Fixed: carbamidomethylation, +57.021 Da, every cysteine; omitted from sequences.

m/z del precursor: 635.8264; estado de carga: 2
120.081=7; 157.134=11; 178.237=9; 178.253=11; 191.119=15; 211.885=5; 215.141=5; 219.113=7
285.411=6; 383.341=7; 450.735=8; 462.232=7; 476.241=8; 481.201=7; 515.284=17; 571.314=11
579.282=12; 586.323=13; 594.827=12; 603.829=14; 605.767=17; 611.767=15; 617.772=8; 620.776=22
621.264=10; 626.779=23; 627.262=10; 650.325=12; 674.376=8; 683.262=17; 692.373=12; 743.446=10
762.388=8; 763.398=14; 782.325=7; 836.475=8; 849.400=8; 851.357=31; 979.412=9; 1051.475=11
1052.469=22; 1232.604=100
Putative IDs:
* EIQHLAPSTM[Oxidation]K [0.90]
Modifications: oxidation on M10 | Precursor mass error: -0.4 ppm | Explained intensity: 21% | Cleavages seen: 5 of 10 | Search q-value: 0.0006 | Taxon: Caenorhabditis elegans | Measured neutral mass: 1269.638 Da
Peak labels: a2 (215.141), y8++ (450.735), y5-CH4SO (515.284), y10++ (571.314), y5 (579.282), y6-CH4SO (586.323), precursor-CH4SO++ (603.829), y6 (650.325), b6 (692.373), y7 (763.398)

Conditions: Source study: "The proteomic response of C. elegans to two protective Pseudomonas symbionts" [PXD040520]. Source species: Caenorhabditis elegans. Recorded for this sample: material: whole body; genotype: wild type; treatment: Pseudomonas lurida MYb11; time: 12 h post L4 (young adult); medium: peptone-free medium plates. Enzymatic digestion was performed using trypsin. Measured on Orbitrap Fusion Lumos (HCD).